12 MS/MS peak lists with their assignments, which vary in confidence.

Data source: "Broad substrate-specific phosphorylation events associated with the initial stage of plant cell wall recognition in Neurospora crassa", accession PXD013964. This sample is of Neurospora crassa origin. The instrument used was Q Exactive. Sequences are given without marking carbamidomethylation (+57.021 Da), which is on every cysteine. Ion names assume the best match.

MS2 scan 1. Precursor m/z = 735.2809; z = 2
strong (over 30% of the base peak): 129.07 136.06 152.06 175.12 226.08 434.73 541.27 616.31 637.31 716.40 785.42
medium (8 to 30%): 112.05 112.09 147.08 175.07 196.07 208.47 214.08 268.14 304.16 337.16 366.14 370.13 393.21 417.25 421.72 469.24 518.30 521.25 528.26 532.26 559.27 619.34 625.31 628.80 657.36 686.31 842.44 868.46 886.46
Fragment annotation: 112.09 is imm. R-NH3, 147.08 is a2, 175.07 is b2, 175.12 is y1, 304.16 is y2, 393.21 is y7-H3PO4++, 417.25 is y3, 518.30 is y4, 716.40 is y6, 785.42 is y7-H3PO4, 886.46 is y8-H3PO4
Rank 1: SSS(ph)GSTS(ph)PTTLER
How sure: 0.50
Lower-ranked matches: SSSGS(ph)TS(ph)PTTLER 0.35; SS(ph)SGSTS(ph)PTTLER 0.05; S(ph)SSGSTS(ph)PTTLER 0.05
The site of the modification is ambiguous.
Observed mass: 1468.547 Da

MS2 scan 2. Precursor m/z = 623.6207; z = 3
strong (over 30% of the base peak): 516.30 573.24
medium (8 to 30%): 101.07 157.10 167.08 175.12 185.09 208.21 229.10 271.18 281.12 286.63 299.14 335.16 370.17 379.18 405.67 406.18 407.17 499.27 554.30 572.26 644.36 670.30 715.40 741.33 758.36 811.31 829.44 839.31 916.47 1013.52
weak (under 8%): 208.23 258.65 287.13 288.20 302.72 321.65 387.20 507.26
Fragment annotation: 101.07 is a1, 157.10 is int. PS-CO, 167.08 is int. PS-H2O, 175.12 is y1, 185.09 is int. PS, 229.10 is int. PM, 258.65 is y4++, 271.18 is y2-NH3, 281.12 is int. PSN-H2O, 288.20 is y2, 299.14 is int. PSN, 370.17 is int. APSN, 406.18 is b4-H2O, 407.17 is b4-NH3, 499.27 is y4-NH3, 507.26 is y9++, 516.30 is y4, 644.36 is y5, 715.40 is y6, 758.36 is b8-H3PO4, 829.44 is y7, 839.31 is b8-NH3, 916.47 is y8, 1013.52 is y9
Rank 1: QTGHPS(ph)PAPSNAQPMIR
How sure: 0.95
Formula: C75H122N25O27PS
Observed mass: 1867.840 Da
Order not fixed by the main ion series: Q1-A8, P14-M15

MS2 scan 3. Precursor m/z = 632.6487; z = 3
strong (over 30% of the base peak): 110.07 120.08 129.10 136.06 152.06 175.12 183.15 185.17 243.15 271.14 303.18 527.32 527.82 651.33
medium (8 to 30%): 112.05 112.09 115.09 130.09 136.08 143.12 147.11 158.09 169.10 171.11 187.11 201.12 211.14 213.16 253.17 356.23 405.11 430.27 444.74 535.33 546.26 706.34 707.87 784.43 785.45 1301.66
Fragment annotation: none
Rank 1: no confident match
Observed mass: 1894.924 Da

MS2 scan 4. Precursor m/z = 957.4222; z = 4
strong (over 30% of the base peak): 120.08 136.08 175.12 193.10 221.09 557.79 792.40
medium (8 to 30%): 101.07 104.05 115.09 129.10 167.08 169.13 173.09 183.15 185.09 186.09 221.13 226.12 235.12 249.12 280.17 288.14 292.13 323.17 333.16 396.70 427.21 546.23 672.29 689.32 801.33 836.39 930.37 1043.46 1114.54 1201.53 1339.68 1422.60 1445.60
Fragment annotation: none
Rank 1: no reliable match
Observed mass: 3825.660 Da

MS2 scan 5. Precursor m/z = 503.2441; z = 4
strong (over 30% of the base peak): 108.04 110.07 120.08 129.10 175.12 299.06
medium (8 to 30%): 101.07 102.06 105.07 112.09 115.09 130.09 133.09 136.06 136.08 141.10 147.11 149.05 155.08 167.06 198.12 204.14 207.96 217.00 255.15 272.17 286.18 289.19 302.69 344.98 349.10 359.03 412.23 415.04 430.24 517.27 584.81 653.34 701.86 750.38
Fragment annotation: none
Rank 1: none found
Observed mass: 2008.947 Da

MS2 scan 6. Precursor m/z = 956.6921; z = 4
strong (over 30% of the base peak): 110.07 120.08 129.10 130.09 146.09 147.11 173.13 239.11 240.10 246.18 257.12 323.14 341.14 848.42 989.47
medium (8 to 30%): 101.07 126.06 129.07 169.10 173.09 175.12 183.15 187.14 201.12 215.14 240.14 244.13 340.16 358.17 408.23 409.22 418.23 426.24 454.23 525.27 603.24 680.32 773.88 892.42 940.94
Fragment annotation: none
Rank 1: no reliable match
Observed mass: 3822.739 Da

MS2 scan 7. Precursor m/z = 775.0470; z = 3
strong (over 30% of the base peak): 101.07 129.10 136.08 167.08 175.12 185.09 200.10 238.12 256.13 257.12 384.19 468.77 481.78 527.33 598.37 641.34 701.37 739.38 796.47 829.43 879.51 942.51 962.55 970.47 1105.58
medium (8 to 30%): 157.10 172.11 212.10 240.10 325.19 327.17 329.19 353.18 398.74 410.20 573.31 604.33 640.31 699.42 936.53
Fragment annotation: none
Rank 1: unidentified
Observed mass: 2322.119 Da

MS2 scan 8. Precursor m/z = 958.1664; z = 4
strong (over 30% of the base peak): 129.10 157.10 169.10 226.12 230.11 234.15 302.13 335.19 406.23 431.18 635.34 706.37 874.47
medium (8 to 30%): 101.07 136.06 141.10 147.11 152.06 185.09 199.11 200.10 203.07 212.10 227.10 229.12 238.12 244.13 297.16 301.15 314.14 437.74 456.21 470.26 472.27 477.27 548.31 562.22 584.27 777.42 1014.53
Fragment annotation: none
Rank 1: no reliable match
Observed mass: 3828.636 Da

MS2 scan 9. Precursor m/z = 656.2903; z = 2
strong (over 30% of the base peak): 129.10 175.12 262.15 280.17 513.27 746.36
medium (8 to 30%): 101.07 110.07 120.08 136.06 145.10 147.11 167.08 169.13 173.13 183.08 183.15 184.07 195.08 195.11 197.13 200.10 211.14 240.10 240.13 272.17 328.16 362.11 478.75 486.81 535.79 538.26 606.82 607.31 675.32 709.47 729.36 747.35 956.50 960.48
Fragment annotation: 110.07 is imm. H, 120.08 is imm. F, 175.12 is y1, 262.15 is y2, 478.75 is y8++, 513.27 is y9-H3PO4++, 538.26 is y4, 607.31 is precursor-H3PO4++, 675.32 is y5, 746.36 is y6, 747.35 is y6 isotope, 956.50 is y8
Rank 1: TSS(ph)PLAHFESR
How sure: 0.90
Lower-ranked matches: T(ph)SSPLAHFESR 0.05
The site of the modification is ambiguous.
Formula: C53H83N16O21P
Observed mass: 1310.566 Da
Order not fixed by the main ion series: T1-S3, P4-L5, F8-E9

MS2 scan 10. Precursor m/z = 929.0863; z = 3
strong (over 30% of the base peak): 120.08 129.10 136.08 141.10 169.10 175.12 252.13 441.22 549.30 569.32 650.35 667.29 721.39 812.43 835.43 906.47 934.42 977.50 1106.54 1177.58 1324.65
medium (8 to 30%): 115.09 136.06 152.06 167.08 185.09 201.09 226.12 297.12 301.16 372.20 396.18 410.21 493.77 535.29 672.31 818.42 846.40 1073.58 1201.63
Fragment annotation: none
Rank 1: unidentified
Observed mass: 2784.237 Da

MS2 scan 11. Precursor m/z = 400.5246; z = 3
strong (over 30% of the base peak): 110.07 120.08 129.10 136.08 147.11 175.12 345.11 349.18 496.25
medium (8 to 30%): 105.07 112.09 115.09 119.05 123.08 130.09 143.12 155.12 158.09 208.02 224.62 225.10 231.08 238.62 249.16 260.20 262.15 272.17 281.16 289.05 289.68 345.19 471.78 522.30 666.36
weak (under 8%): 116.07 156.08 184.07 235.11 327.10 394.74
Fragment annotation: 110.07 is imm. H, 112.09 is imm. R-NH3, 120.08 is imm. F, 158.09 is y1-NH3, 175.12 is y1, 262.15 is y2, 349.18 is y3, 496.25 is y4, 666.36 is y6
Rank 1: KS(ph)HTGLFSSR
How sure: 0.60
Lower-ranked matches: KSHT(ph)GLFSSR 0.35
The site of the modification is ambiguous.
Observed mass: 1198.552 Da

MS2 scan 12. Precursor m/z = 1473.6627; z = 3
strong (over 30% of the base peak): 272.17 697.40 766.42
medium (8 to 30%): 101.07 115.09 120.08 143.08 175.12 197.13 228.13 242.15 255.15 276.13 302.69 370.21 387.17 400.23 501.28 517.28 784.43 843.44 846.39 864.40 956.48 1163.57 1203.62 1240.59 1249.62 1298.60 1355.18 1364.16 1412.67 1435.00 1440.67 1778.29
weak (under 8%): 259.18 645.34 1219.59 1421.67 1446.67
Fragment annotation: none
Rank 1: none found
Observed mass: 4417.966 Da